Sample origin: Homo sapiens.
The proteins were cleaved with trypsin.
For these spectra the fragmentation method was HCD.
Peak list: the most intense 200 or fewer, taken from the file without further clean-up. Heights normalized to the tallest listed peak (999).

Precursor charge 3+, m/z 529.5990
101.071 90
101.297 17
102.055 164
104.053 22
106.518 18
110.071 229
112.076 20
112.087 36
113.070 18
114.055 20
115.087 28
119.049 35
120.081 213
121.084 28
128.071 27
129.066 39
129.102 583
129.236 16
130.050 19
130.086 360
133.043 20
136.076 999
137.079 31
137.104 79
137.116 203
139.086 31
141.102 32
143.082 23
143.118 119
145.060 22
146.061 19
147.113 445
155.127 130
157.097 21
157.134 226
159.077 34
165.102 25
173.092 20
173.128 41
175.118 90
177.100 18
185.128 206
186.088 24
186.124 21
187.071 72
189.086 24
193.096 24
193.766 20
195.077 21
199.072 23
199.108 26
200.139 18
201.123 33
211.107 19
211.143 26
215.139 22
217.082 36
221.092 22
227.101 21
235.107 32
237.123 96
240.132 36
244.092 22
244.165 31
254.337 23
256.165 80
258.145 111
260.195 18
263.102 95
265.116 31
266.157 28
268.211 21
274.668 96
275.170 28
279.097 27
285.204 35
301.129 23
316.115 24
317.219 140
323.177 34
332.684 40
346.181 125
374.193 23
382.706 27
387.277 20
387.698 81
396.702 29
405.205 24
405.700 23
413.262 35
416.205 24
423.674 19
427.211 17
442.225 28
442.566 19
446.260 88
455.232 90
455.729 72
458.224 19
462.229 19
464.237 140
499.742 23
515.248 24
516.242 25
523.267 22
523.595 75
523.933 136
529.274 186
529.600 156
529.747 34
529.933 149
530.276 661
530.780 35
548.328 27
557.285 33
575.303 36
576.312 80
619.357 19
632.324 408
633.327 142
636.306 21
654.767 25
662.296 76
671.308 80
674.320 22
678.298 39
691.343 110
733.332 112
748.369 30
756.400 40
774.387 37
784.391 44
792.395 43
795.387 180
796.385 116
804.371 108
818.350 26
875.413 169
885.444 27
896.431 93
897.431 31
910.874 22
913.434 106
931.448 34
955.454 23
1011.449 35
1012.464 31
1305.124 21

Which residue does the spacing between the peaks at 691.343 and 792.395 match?
With a residue mass of 101.048, threonine (T) matches the gap of 101.052.

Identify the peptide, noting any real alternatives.
RKQYDTYGEEGLK (prob. 99%)

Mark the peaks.
* 147.113 = y1 +K
* 260.195 = y2 +L
* 317.219 = y3 +G
* 446.260 = y4 +E
* 575.303 = y5 +E
* 632.324 = y6 +G
* 795.387 = y7 +Y
* 896.431 = y8 +T
* 1011.449 = y9 +D
* 285.204 = b2 +RK
* 413.262 = b3 +Q
* 691.343 = b5 +YD
* 346.181 = b5^2
* 792.395 = b6 +T
* 396.702 = b6^2
* 955.454 = b7 +Y
* 129.102 = y1-H2O
* 130.086 = y1-NH3
* 557.285 = y5-H2O
* 674.320 = b5-NH3
* 774.387 = b6-H2O
* 387.698 = b6-H2O^2
* 523.595 = p-H2O^3
* 523.933 = p-NH3^3
* 529.600 = p^3
* 316.115 = internal GEE
* 101.071 = Q immonium
* 102.055 = E immonium
* 112.087 = R-NH3 immonium
* 136.076 = Y immonium
* 137.079 = Y immonium 13C
* 529.933 = p^3 13C
* 633.327 = y6 13C
* 796.385 = y7 13C
* 897.431 = y8 13C

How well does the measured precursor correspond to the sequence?
The calculated m/z is 529.5985, so the error is +1.0 ppm.

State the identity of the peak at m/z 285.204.
The annotation at m/z 285.204 is b2, which stands for the first 2 residues (RK), charge 1+.